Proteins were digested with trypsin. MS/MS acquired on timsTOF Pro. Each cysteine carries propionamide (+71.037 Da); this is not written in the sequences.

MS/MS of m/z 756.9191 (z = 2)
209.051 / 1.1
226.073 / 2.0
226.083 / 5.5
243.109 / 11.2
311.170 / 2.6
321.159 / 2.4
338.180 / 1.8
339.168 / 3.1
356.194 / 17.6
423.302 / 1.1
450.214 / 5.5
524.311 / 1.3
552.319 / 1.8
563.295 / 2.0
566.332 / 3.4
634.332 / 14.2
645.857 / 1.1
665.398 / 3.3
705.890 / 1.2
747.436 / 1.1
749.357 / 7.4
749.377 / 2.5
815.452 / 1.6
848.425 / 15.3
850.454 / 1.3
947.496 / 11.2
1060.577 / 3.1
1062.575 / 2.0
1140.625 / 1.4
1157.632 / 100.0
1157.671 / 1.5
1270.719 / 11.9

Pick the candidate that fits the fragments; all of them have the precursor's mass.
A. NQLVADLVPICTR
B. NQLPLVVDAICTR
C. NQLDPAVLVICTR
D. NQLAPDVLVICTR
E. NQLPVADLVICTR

Candidate B. b and y ions matched to peaks: 6 for A, 13 for B, 6 for C, 6 for D and 8 for E.

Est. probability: 99%
Explained peaks: y10 (1157.63), b3 (356.19), y7 (848.43), y5 (634.33), y11 (1270.72), y8 (947.50), b2 (243.11), y6 (749.36), y3 (450.21), b2-NH3 (226.08), b5 (566.33), b6 (665.40), y9 (1060.58), b3-NH3 (339.17), y4 (563.30), b3-H2O (338.18), b7-NH3 (747.44)